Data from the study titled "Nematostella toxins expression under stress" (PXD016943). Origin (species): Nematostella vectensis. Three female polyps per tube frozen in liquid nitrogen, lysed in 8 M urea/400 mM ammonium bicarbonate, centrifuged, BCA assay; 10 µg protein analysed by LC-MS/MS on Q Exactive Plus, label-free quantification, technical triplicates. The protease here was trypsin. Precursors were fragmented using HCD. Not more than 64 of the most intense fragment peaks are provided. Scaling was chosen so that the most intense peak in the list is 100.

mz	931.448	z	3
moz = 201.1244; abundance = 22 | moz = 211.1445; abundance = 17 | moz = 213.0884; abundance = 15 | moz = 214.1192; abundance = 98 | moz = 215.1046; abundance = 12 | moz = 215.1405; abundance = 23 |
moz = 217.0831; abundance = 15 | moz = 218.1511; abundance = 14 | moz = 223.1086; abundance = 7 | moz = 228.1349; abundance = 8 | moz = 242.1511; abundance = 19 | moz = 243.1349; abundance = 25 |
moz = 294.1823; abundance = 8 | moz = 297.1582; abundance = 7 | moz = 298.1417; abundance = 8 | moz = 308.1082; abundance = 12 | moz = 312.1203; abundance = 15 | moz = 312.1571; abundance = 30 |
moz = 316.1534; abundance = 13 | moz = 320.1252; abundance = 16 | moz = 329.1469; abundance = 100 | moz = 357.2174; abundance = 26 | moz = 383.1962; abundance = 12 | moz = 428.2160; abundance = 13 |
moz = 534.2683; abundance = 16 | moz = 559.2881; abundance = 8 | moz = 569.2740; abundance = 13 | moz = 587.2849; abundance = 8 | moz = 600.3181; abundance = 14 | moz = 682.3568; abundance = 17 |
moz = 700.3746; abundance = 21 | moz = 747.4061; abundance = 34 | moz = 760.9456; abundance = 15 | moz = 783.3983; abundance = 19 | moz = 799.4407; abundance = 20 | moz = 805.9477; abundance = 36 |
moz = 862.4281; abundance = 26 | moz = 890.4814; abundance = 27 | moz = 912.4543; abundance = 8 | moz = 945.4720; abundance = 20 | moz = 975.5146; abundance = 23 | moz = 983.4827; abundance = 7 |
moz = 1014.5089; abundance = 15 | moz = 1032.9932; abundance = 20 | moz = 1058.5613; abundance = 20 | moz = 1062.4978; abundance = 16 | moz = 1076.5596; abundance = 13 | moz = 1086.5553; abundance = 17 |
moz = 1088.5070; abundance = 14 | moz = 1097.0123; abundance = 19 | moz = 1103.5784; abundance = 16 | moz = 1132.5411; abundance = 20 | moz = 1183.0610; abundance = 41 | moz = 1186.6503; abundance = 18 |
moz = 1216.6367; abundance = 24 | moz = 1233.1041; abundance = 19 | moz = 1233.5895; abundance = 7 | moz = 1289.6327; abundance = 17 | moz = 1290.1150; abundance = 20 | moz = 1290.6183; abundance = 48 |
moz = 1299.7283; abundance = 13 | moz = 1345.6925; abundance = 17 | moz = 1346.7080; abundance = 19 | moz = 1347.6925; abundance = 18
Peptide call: NVDVTAQEDIDNMMLQLDGTENKAK
Assignment confidence: secure
Elemental formula: C114H190N32O45S2
Calculated monoisotopic mass: 2791.3004 Da
Share of listed intensity explained: 51%
Bonds covered: 13 of 24
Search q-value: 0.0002
From protein: Enolase (NEMVEDRAFT_v1g229475, A7S5Z0)
Observed mass: 2791.322 Da
Order taken from the database: N1-V2, E8-M13, G19-K23, A24-K25
Marked peaks: 329.1469 b3; 214.1192 b2; 1290.6183 y23++ isotope; 1183.0610 y21++; 747.4061 y7; 862.4281 y8; 1216.6367 y11; 975.5146 y9; 201.1244 y2-NH3; 1132.5411 y20++; 1032.9932 y18++; 1290.1150 y23++; 242.1511 int. LQ; 1097.0123 y19++; 1347.6925 y12; 1086.5553 y10-NH3; 1103.5784 y10; 312.1203 b3-NH3; 218.1511 y2; 600.3181 y11-NH3++; 1088.5070 y19-NH3++; 428.2160 b4; 316.1534 int. DVT; 215.1046 int. VD; 298.1417 int. DVT-H2O